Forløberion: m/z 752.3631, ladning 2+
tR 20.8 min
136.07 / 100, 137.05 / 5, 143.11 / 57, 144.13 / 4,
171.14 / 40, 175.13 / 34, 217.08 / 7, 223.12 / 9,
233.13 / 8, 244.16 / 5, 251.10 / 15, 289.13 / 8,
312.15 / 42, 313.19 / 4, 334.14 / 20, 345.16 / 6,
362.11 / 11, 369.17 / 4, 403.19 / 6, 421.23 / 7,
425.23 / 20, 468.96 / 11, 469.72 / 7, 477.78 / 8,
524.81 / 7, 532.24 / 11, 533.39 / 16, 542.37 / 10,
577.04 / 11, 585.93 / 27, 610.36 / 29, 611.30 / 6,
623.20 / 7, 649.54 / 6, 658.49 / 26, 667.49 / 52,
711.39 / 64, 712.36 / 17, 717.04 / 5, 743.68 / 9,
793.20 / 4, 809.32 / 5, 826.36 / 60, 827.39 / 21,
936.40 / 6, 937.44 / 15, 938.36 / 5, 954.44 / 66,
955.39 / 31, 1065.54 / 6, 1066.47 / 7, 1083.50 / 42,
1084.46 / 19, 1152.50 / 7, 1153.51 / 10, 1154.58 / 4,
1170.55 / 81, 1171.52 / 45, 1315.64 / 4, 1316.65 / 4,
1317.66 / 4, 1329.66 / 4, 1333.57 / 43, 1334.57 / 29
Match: AVYSEQDTGQIHR
Confidence: almost certain
Also possible: nothing close
PTMs: none; Chemical formula: C63H98N20O23; Calculated monoisotopic mass: 1502.7114 Da; Error: +0.2 ppm; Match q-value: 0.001; From protein: Pyruvate carboxylase (LOC108715122, A0A1L8GCZ4); Residues: 65-77; Precursor neutral mass: 1502.712 Da; Specificity: one end was not made by the enzyme; Order not fixed by the main ion series: G9-Q10
Labelled peaks: 136.07 -> Imm-Y | 143.11 -> a2 | 171.14 -> b2 | 175.13 -> y1 | 312.15 -> y2 | 334.14 -> b3 | 403.19 -> b4-H2O | 421.23 -> b4 | 425.23 -> y3 | 468.96 -> y8-H2O 2+ | 477.78 -> y8 2+ | 532.24 -> b5-H2O | 533.39 -> y9-H2O 2+ | 542.37 -> y9 2+ | 585.93 -> y10 2+ | 610.36 -> y5 | 611.30 -> y5 isotope | 658.49 -> y11-H2O 2+ | 667.49 -> y11 2+ | 711.39 -> y6 | 712.36 -> y6 isotope | 717.04 -> y12 2+ | 793.20 -> b7 | 809.32 -> y7-NH3 | 826.36 -> y7 | 827.39 -> y7 isotope | 936.40 -> y8-H2O | 937.44 -> y8-NH3 | 938.36 -> y8-NH3 isotope | 954.44 -> y8 | 955.39 -> y8 isotope | 1065.54 -> y9-H2O | 1066.47 -> y9-NH3 | 1083.50 -> y9 | 1084.46 -> y9 isotope | 1152.50 -> y10-H2O | 1153.51 -> y10-NH3 | 1154.58 -> y10-NH3 isotope | 1170.55 -> y10 | 1171.52 -> y10 isotope | 1315.64 -> y11-H2O | 1316.65 -> y11-NH3 | 1317.66 -> y11-NH3 isotope | 1329.66 -> b12 | 1333.57 -> y11 | 1334.57 -> y11 isotope

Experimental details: The analysed material came from Xenopus laevis. Experimental condition: material: egg extract; extract: biotinylated H3.3 N-terminal tail peptide pull-down, streptavidin beads. Digestion of the proteins employed trypsin. These are HCD spectra acquired on Orbitrap Fusion. Fragment m/z values are accurate only to about 0.5.